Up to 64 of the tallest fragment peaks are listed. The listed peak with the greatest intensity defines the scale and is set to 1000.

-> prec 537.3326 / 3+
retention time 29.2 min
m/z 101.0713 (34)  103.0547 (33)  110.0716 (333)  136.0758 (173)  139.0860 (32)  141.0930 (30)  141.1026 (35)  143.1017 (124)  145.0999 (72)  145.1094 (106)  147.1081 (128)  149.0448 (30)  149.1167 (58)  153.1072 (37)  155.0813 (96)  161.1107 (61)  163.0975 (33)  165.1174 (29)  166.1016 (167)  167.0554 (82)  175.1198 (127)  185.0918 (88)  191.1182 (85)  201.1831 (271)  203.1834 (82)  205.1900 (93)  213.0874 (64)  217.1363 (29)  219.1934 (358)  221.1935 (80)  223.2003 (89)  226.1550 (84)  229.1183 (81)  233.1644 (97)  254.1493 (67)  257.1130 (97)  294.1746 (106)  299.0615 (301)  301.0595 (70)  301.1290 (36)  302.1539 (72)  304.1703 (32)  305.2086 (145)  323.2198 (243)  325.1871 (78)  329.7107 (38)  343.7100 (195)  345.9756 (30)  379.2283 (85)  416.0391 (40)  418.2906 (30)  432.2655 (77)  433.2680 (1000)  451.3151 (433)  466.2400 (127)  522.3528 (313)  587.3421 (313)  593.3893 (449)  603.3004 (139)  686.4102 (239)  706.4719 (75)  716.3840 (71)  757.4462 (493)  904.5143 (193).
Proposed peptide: (+304.21)-QPGVAFIAAK(+304.21) (near certain, 99%)
PTMs: an iTRAQ 8-plex tag on the N-terminus and an iTRAQ 8-plex tag on K10
Chemical formula: C61[13C]14H124N18[15N]2O18
Mass error: -3.3 ppm
Intensity explained: 43%
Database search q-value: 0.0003
Source protein: Cathepsin D (K0G3E2)
Observed mass: 1608.976 Da
Residues whose order the peaks leave open: P2-G3
Explained peaks: 101.0713 [imm Q], 254.1493 [PGV internal], 305.2086 [cleaved tag], 325.1871 [PGVA internal], 433.2680 [b(1)], 451.3151 [y(1)], 522.3528 [y(2)], 587.3421 [b(3)], 593.3893 [y(3)], 686.4102 [b(4)], 706.4719 [y(4)], 757.4462 [b(5)], 904.5143 [b(6)]

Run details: Protease for the digest: trypsin. The instrument used was Q Exactive.